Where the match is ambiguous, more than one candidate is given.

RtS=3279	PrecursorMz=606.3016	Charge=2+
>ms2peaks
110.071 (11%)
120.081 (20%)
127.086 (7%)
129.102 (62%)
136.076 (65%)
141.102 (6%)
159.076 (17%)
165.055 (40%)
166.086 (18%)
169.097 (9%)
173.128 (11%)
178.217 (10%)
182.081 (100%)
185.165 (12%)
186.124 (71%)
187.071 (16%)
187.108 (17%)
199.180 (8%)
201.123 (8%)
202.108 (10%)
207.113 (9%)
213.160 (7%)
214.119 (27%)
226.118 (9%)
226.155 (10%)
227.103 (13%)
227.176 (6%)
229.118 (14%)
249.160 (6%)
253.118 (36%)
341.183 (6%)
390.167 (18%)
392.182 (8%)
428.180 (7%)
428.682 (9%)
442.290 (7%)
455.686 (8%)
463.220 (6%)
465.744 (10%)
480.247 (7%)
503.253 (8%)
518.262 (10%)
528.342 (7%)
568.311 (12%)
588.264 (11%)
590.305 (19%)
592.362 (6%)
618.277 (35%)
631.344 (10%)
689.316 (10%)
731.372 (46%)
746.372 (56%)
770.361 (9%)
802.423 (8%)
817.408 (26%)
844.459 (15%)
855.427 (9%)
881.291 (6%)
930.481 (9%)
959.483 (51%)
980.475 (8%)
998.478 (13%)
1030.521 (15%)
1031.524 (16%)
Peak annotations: Imm-Y (136.08), internal DA-CO (159.08), y1 (182.08), a2 (186.12), internal DA (187.07), internal LD-CO (201.12), b2 (214.12), internal KP (226.16), internal PE (227.10), internal LD (229.12), y2 (253.12), internal PEY (390.17), internal YLD (392.18), y4-H2O (463.22), b8^2 (480.25), internal PEYL (503.25), internal KPEY (518.26), b5 (568.31), internal PEYLD (618.28), internal PEYLDA (689.32), b6 (731.37), b7 (844.46), b8 (959.48), y8-H2O (980.48), y8 (998.48), b9 (1030.52), b9+i (1031.52)
Leading candidate: NVKPEYLDAY
Est. probability: 99%
PTMs: none
Elemental formula: C56H82N12O18
Theoretical neutral mass: 1210.5870 Da
Precursor error: +1.4 ppm
Bonds covered: 6 of 9
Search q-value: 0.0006
Organism: Homo sapiens
Residues whose order the peaks leave open: N1-V2, K3-E5

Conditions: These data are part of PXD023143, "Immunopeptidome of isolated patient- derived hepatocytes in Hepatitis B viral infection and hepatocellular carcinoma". The biological material was derived from Homo sapiens. Conditions of this sample: extract: HLA-I bound peptides (immunoprecipitation). The samples were not digested with a protease. MS instrument: Orbitrap Fusion Lumos | fragmentation: HCD.